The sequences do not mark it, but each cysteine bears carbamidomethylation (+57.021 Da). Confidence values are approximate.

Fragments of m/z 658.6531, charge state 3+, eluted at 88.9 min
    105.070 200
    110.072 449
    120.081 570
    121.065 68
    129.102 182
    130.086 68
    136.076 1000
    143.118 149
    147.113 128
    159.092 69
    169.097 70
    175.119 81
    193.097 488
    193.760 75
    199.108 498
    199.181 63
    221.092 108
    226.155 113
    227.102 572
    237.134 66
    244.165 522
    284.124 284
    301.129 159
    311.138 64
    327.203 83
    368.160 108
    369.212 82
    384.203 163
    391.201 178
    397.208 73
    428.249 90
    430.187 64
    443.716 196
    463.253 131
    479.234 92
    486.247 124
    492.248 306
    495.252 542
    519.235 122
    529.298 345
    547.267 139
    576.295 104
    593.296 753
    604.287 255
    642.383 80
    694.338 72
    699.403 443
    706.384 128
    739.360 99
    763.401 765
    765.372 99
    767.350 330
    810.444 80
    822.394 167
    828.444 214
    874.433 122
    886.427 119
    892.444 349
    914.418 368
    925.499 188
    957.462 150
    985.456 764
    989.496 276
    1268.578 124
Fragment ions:
| m/z | ion |
|---|---|
| 147.113 | y1 |
| 244.165 | y2 |
| 391.201 | y3 |
| 492.248 | y4 |
| 593.296 | y5 |
| 706.384 | y6 |
| 763.401 | y7 |
| 892.444 | y8 |
| 989.496 | y9 |
| 495.252 | y9 2+ |
| 221.092 | b2 |
| 368.160 | b3 |
| 604.287 | b5 |
| 767.350 | b6 |
| 914.418 | b7 |
| 985.456 | b8 |
| 1268.578 | b11 |
| 129.102 | y1-H2O |
| 130.086 | y1-NH3 |
| 226.155 | y2-H2O |
| 327.203 | y3-CH4SO |
| 428.249 | y4-CH4SO |
| 529.298 | y5-CH4SO |
| 642.383 | y6-CH4SO |
| 699.403 | y7-CH4SO |
| 828.444 | y8-CH4SO |
| 874.433 | y8-H2O |
| 925.499 | y9-CH4SO |
| 463.253 | y9-CH4SO 2+ |
| 486.247 | y9-H2O 2+ |
| 193.097 | a2 |
| 576.295 | a5 |
| 739.360 | a6 |
| 886.427 | a7 |
| 957.462 | a8 |
| 169.097 | internal AP |
| 199.108 | internal PE-CO |
| 227.102 | internal PE |
| 237.134 | internal VH |
| 284.124 | internal PEG |
| 301.129 | internal HY |
| 311.138 | internal YF |
| 384.203 | internal FVH |
| 397.208 | internal PEGL |
| 519.235 | internal HYFA |
| 547.267 | internal YFVH |
| 110.072 | Imm-H |
| 120.081 | Imm-F |
| 136.076 | Imm-Y |
Proposed sequence: GYFVHYFAPEGLTTM(ox)PK
Conf.: 99%
Modified residues: oxidation on M15 | Bond coverage: 14 of 16 | Protein: Inter-alpha-trypsin inhibitor heavy chain H4 (ITIH4, Q14624) | Residues: 257-273 | Taxon: Homo sapiens | Measured neutral mass: 1972.937 Da | Residues whose order the peaks leave open: G1-Y2, V4-H5

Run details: Sample origin: Homo sapiens. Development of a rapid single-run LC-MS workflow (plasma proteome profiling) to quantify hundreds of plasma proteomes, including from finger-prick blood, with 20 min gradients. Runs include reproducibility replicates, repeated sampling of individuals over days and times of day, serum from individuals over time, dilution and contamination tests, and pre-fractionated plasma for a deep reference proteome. Recorded for this sample: extract: depleted plasma, basic reversed-phase peptide fraction; fraction: 5. These are HCD spectra.